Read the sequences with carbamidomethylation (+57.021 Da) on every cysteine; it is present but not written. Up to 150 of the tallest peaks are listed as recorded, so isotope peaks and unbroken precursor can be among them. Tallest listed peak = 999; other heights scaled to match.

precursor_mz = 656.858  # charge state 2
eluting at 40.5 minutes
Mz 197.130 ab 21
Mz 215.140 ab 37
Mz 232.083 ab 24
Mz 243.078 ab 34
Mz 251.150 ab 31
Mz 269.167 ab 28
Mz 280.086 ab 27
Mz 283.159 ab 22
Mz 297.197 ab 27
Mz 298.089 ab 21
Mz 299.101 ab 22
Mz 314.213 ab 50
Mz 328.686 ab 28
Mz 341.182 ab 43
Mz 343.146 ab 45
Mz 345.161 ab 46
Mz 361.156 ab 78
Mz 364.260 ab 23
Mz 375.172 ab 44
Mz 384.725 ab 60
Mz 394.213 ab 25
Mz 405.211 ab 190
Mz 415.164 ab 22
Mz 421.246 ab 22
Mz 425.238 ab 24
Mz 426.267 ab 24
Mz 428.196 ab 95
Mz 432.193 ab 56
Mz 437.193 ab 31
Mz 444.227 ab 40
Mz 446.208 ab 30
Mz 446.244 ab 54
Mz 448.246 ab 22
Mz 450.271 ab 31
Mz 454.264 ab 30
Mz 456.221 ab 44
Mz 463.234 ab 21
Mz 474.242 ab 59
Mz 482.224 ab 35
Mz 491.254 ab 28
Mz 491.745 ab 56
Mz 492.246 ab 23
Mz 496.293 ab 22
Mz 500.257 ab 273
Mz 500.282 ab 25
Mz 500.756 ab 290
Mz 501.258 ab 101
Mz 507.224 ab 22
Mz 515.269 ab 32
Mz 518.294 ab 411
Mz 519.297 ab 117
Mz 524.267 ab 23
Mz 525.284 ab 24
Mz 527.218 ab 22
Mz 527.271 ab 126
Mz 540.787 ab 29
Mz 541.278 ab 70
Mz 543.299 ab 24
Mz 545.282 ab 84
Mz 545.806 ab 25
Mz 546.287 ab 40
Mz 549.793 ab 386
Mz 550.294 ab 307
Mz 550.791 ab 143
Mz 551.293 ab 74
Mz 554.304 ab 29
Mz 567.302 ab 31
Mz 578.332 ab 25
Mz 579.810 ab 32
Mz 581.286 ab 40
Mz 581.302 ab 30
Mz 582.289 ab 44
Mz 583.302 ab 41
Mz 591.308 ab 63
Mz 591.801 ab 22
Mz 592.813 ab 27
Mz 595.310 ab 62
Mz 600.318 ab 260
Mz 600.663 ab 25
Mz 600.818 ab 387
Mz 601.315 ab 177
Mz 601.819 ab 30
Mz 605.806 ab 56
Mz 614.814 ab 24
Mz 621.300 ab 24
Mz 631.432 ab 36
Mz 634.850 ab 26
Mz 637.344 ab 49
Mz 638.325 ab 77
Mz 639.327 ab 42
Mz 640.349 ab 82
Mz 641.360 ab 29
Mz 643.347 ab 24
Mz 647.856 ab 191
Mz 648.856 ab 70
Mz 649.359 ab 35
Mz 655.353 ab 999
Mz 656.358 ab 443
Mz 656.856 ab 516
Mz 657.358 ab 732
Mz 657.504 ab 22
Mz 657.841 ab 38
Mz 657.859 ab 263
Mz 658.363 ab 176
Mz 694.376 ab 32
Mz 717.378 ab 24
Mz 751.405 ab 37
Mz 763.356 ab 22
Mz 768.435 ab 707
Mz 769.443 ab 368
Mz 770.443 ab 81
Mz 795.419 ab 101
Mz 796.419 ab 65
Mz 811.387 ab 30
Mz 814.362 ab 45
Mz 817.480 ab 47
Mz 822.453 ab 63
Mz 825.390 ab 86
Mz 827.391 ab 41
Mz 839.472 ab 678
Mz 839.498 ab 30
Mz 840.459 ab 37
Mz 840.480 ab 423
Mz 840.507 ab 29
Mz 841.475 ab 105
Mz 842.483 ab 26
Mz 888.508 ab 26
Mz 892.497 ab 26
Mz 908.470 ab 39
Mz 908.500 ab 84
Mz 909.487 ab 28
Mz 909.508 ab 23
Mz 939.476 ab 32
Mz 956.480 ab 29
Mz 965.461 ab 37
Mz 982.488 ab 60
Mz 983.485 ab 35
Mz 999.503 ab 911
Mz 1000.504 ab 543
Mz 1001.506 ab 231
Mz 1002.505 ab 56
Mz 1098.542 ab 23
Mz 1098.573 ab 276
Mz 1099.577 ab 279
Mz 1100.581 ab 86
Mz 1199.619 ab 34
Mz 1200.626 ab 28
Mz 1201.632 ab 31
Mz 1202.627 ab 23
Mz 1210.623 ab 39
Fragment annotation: y3+ 405.211; y4+ 518.294; y6+ 768.435; y6++ 384.725; y7+ 839.472; y8+ 999.503; y8++ 500.257; y9+ 1098.573; y9++ 549.793; y10+ 1199.619; y10++ 600.318; b2+ 215.140; b3+ 314.213; b4+ 474.242; b5+ 545.282; b7+ 795.419; b8+ 908.500; y4-H2O+ 500.282; y5-H2O+ 637.344; y5-NH3+ 638.325; y6-NH3+ 751.405; y7-NH3+ 822.453; y8-NH3+ 982.488; y8-H2O++ 491.254; y8-NH3++ 491.745; y9-H2O++ 540.787; y9-NH3++ 541.278; y10-H2O++ 591.308; y10-NH3++ 591.801; b2-H2O+ 197.130; b4-H2O+ 456.221; b5-H2O+ 527.271; b6-H2O+ 640.349; a4+ 446.244; prec-H2O++ 647.856; prec++ 656.856; internal-LH 251.150; internal-TVC-H2O 343.146; internal-CAL 345.161; internal-TVC 361.156; internal-TVCA 432.193; internal-VCAL 444.227; y8-NH3++ isotope 492.246; y8++ isotope 500.756; y8++ 2nd isotope 501.258; y4+ isotope 519.297; b5+ isotope 546.287; y9++ isotope 550.294; y9++ 2nd isotope 550.791; y9++ 3rd isotope 551.293; y10++ isotope 600.818; y10++ 2nd isotope 601.315; y10++ 3rd isotope 601.819; y5-NH3+ isotope 639.327; prec++ isotope 657.358; prec++ 2nd isotope 657.859; prec++ 3rd isotope 658.363; y6+ isotope 769.443; y6+ 2nd isotope 770.443; b7+ isotope 796.419; y7+ isotope 840.480; b8+ isotope 909.508; y8-NH3+ isotope 983.485; y8+ isotope 1000.504; y8+ 2nd isotope 1001.506; y8+ 3rd isotope 1002.505; y9+ isotope 1099.577; y9+ 2nd isotope 1100.581; y10+ isotope 1200.626; y10+ 2nd isotope 1201.632; y10+ 3rd isotope 1202.627
Assignment: LTVCALHLTER
Certainty: confident, 99%
Explained intensity: 75%
Backbone bonds with an ion: 7 of 10
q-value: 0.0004
Residues whose order the peaks leave open: L6-H7, T9-R11

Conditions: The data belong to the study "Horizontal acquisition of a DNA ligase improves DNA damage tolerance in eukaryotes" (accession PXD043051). The sample under study is from Adineta vaga. The sample: material: whole animal soluble protein extract. Digestion of the proteins employed trypsin. Tandem mass spectra were obtained on timsTOF Pro.